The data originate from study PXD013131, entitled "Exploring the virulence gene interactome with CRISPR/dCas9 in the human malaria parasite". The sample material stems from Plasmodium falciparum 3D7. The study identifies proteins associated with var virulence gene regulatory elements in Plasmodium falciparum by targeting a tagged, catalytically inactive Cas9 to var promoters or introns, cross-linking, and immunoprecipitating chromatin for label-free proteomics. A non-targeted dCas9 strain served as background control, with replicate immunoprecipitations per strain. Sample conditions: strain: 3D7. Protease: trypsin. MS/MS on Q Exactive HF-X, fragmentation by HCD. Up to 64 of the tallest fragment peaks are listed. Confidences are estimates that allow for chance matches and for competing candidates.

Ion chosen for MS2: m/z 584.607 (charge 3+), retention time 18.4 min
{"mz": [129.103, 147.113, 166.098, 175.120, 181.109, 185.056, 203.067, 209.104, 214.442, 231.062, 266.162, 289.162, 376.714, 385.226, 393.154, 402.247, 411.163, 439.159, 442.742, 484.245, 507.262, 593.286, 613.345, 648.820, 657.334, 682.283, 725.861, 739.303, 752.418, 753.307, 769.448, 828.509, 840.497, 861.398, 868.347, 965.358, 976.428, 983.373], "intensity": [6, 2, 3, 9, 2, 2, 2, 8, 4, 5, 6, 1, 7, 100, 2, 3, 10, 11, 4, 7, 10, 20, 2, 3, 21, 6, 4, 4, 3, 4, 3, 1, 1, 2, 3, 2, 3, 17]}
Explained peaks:
  385.226 y6++
  657.334 y11++
  593.286 y10++
  983.373 b9
  439.159 b4
  411.163 a4
  507.262 y8++
  175.120 y1
  209.104 int. AH
  376.714 y6-NH3++
  484.245 y12+++
  266.162 int. HK
  231.062 b2
  725.861 y12++
  739.303 b7
  442.742 y7++
  752.418 y6-NH3
  868.347 b8
  769.448 y6
  402.247 y3
  648.820 y11-NH3++
  181.109 int. AH-CO
  965.358 b9-H2O
  203.067 a2
  289.162 y2
Candidate peptides:
  DDAHKGDEDPNRLNR (99%)
Molecular formula: C69H110N26O28
Calculated mass: 1750.7983 Da
Share of listed intensity explained: 87%
Bonds covered: 10 of 14
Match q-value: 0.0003
Neutral mass: 1750.799 Da
Order not fixed by the main ion series: G6-D7, P10-R12